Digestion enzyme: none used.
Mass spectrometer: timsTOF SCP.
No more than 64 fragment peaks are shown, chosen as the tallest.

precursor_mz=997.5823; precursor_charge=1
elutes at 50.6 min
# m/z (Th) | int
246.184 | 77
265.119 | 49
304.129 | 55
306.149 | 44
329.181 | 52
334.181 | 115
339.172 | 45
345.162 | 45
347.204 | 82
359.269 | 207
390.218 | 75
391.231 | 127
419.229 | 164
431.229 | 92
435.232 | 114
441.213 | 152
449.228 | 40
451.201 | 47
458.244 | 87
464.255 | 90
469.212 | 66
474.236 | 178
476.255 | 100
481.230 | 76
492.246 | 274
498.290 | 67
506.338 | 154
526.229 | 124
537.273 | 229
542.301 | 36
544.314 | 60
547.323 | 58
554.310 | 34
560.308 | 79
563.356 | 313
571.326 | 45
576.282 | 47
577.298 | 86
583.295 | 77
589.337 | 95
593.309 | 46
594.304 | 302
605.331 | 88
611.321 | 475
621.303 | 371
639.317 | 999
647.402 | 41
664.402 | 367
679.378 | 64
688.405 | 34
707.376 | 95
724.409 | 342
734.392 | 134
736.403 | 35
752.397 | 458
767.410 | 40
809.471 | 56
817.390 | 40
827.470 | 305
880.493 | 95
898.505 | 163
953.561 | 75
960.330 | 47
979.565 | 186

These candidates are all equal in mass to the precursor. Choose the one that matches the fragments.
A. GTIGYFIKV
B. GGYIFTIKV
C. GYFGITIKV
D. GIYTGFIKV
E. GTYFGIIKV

D

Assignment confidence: 0.99
Peaks accounted for: 246.184 y2, 265.119 int. YT, 306.149 int. TGF, 334.181 b3, 359.269 y3, 419.229 int. TGFI, 435.232 b4, 464.255 a5, 469.212 int. YTGF, 474.236 b5-H2O, 492.246 b5, 506.338 y4, 563.356 y5, 611.321 a6, 621.303 b6-H2O, 639.317 b6, 664.402 y6, 724.409 a7, 734.392 b7-H2O, 752.397 b7, 809.471 y7-H2O, 827.470 y7, 880.493 b8, 979.565 prec-H2O